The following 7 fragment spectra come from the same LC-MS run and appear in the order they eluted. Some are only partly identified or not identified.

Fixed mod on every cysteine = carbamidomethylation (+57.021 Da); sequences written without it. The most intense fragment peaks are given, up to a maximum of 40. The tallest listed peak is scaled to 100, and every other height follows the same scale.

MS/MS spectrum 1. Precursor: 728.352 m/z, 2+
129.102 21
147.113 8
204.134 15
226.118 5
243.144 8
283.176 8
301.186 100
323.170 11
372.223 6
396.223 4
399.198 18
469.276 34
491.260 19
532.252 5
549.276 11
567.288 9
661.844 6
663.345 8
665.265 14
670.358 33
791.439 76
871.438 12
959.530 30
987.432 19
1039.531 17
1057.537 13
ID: KNSS[Phospho]PAPPQPAPGK - fairly confident; KNS[Phospho]SPAPPQPAPGK - doubtful
Modifications: phosphorylation on S4
Molecular formula: C60H99N18O22P
Neutral mass: 1454.689 Da
Assignments for the first candidate:
129.102,y1-H2O
147.113,y1
204.134,y2
226.118,b2-NH3
243.144,b2
283.176,y3-H2O
301.186,y3
323.170,int PPQ
372.223,y4
396.223,y8^2
399.198,b4-H3PO4
469.276,y5
491.260,int PAPPQ
567.288,b6-H3PO4
665.265,b6
791.439,y8
959.530,y10
987.432,b9
1057.537,b11-H3PO4

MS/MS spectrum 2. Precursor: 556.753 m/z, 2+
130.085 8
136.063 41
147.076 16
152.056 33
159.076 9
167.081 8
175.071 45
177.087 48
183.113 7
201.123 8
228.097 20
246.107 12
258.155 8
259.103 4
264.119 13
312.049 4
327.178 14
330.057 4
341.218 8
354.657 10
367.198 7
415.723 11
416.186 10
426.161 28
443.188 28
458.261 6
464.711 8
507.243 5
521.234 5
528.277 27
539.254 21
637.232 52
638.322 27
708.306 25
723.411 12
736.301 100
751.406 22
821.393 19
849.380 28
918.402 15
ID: TRS[Phospho]PDVISSA - confident
Modifications: phosphorylation on S3
Molecular formula: C42H74N13O20P
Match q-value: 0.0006
Neutral mass: 1111.491 Da
Assignments:
147.076,int SS-CO
159.076,y2-H2O
175.071,int SS
177.087,y2
183.113,int IS-H2O
201.123,int IS
246.107,y3-H2O
258.155,b2
264.119,y3
327.178,b3-H3PO4
416.186,b7-H2O^2
458.261,y5-H2O
539.254,b5-H3PO4
637.232,b5
638.322,b6-H3PO4
708.306,a6
736.301,b6
751.406,b7-H3PO4
821.393,a7
849.380,b7
918.402,b8-H2O

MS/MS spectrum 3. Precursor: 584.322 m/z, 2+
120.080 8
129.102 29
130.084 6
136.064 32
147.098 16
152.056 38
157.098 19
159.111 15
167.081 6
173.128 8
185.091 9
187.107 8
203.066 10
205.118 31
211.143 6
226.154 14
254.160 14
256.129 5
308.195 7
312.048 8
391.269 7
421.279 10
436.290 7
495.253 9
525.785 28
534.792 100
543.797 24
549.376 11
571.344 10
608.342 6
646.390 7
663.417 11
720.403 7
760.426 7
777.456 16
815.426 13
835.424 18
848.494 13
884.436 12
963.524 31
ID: KPPLLNNADSV - confident
Modifications: none
Molecular formula: C51H86N14O17
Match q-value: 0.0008
Neutral mass: 1166.629 Da
Assignments:
187.107,y2-H2O
205.118,y2
226.154,b2
308.195,int PPL
421.279,int PPLL
436.290,b4
525.785,b10^2
549.376,b5
646.390,b6-NH3
663.417,b6
760.426,b7-NH3
777.456,b7
848.494,b8
963.524,b9

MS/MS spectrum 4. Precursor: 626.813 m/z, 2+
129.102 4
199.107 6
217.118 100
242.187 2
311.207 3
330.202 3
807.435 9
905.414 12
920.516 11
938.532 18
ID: KLS[Phospho]GDQITLPT - leaning; KLSGDQIT[Phospho]LPT - doubtful
Neutral mass: 1251.611 Da
Assignments for the first candidate:
199.107,y2-H2O
217.118,y2
242.187,b2
311.207,b3-H3PO4
330.202,y3
905.414,b8-H2O
938.532,b9-H3PO4

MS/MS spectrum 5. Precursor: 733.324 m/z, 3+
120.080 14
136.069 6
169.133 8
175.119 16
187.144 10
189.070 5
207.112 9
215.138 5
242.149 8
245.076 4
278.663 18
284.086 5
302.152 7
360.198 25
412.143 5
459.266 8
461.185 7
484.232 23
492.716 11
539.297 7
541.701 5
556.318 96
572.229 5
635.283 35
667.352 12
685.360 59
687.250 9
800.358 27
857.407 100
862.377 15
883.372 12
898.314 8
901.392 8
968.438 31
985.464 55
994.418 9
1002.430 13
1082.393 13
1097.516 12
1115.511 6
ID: S[Phospho]FSMHDLTTIQGDEPVGQR - tentative; SFS[Phospho]MHDLTTIQGDEPVGQR - tentative
Neutral mass: 2196.950 Da
Assignments for the first candidate:
120.080,Imm-F
175.119,y1
187.144,int LT-CO
215.138,int LT
242.149,int IQ
245.076,int DE
278.663,y5^2
360.198,y3
459.266,y4
484.232,y9-H2O^2
539.297,y5-NH3
541.701,b9-H2O^2
556.318,y5
572.229,b5-H3PO4
667.352,y6-H2O
685.360,y6
687.250,b6-H3PO4
857.407,y8
898.314,b7
901.392,b8-H3PO4
968.438,y9-NH3
985.464,y9
1002.430,b9-H3PO4
1082.393,b9-H2O
1115.511,b10-H3PO4

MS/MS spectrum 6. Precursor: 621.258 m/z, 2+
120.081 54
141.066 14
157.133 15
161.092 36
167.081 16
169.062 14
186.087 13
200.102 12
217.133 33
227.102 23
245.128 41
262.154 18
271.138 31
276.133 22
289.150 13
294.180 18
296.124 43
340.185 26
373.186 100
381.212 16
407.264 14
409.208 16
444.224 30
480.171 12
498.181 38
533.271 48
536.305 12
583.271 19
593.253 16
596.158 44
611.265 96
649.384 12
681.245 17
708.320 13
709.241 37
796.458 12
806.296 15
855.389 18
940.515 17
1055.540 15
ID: SDS[Phospho]PEIPFQAA - tentative; S[Phospho]DSPEIPFQAA - tentative
Neutral mass: 1240.501 Da
Assignments for the first candidate:
120.081,Imm-F
161.092,y2
271.138,y3-H2O
289.150,y3
340.185,int PEI
373.186,int PFQ
444.224,int PFQA
498.181,b5-H3PO4
533.271,y5
596.158,b5
611.265,b6-H3PO4
681.245,a6
708.320,b7-H3PO4
709.241,b6
806.296,b7
855.389,b8-H3PO4

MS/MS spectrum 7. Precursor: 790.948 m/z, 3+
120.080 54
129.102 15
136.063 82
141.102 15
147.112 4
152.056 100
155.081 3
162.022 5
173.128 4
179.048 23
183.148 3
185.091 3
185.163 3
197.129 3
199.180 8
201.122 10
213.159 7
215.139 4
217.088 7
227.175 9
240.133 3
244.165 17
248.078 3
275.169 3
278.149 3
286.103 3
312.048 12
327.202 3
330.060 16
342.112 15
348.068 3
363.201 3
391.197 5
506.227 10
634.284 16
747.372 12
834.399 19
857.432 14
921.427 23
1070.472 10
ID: S[Phospho]VAS[Phospho]NQS[Phospho]EMEFSSLQDM[Oxidation]PK - fairly confident
Modifications: phosphorylation on S1, phosphorylation on S4, phosphorylation on S7 and oxidation on M17
Molecular formula: C87H142N23O44P3S2
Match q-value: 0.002
Neutral mass: 2369.822 Da
Assignments:
120.080,Imm-F
129.102,y1-H2O
147.112,y1
240.133,b3-H3PO4
244.165,y2
327.202,y3-CH4SO
391.197,y3
506.227,y4
634.284,y5
747.372,y6
834.399,y7
857.432,y8-CH4SO
921.427,y8

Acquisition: Organism: Homo sapiens. Urea lysis, trypsin digestion, Oasis HLB desalting, TiO2 phosphopeptide enrichment; LC-MS/MS on Dionex UltiMate 3000 with Q Exactive Plus, 60 min gradient, data-dependent HCD acquisition. Experimental condition: material: cancer cell line. The digest was prepared with trypsin. Measurements were performed with Q Exactive Plus as the instrument.